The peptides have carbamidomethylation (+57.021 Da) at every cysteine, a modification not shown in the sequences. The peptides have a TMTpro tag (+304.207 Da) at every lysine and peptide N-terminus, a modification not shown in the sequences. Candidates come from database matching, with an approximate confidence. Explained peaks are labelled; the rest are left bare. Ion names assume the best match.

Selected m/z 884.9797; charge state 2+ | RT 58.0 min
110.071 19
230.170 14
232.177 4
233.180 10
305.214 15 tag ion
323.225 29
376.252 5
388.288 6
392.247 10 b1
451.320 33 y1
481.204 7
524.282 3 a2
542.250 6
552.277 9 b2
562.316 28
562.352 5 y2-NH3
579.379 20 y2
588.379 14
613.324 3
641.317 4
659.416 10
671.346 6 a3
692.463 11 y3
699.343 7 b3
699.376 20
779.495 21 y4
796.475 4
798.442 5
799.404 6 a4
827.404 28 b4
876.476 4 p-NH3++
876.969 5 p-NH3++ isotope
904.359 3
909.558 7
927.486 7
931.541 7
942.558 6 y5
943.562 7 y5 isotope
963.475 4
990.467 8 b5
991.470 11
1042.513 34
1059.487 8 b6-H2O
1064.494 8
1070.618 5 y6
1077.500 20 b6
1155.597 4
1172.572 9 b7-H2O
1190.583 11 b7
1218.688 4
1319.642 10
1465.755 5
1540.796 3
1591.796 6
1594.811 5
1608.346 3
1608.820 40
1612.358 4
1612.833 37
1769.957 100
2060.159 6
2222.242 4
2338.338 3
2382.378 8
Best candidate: SCFQYSIQK - 0.99
Chemical formula: C67[13C]14H127N15[15N]4O22S
Source protein: Isocitrate dehydrogenase [NADP], mitochondrial (Idh2, P56574)
Observed mass: 1767.945 Da

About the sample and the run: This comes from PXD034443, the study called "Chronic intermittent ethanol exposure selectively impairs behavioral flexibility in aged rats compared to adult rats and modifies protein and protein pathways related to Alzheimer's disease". Origin (species): Rattus norvegicus. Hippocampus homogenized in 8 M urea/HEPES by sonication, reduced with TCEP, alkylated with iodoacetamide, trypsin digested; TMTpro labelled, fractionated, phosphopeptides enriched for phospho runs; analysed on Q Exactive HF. Recorded for this sample: material: hippocampus; time: aged (70 weeks old at start); tmt mix: ethanol gavage and water gavage rats; fraction: 12. Digested with trypsin. Instrument = Q Exactive HF.